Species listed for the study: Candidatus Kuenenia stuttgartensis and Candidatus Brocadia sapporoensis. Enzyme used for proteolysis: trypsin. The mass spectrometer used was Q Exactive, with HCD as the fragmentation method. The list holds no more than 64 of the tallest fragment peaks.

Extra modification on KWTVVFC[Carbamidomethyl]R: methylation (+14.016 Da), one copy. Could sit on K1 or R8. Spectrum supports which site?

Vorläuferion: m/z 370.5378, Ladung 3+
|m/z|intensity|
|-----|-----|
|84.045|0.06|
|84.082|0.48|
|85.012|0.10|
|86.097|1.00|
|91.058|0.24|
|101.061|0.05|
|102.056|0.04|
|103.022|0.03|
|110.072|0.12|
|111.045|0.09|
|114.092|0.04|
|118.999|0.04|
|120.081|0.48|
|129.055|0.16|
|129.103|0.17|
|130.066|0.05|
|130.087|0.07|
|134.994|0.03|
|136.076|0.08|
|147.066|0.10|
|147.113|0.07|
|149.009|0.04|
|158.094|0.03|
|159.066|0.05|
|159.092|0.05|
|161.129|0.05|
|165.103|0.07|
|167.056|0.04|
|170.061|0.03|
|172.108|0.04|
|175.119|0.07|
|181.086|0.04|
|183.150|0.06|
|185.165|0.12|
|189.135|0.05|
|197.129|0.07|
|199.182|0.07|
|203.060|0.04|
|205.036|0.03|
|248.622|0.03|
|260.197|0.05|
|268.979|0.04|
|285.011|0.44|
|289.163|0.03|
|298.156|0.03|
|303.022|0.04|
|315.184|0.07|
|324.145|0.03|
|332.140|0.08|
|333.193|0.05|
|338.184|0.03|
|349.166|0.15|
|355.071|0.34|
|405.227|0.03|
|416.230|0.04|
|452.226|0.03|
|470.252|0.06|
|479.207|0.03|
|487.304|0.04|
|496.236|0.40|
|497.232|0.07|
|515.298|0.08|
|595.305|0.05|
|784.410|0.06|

On the basis of y2 at 349.166, y3 at 496.236 and b4 at 515.298, the site that fits is R8, not K1. Result: site R8, KWTVVFC[Carbamidomethyl]R[Methyl].

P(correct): 90%
Labelled peaks: 84.082 (imm K-NH3), 120.081 (imm F), 158.094 (b2++), 159.092 (imm W), 172.108 (y1-NH3), 189.135 (y1), 248.622 (y3++), 298.156 (y4++), 315.184 (b2), 332.140 (y2-NH3), 349.166 (y2), 416.230 (b3), 452.226 (b7-H2O++), 479.207 (y3-NH3), 487.304 (a4), 496.236 (y3), 515.298 (b4), 595.305 (y4)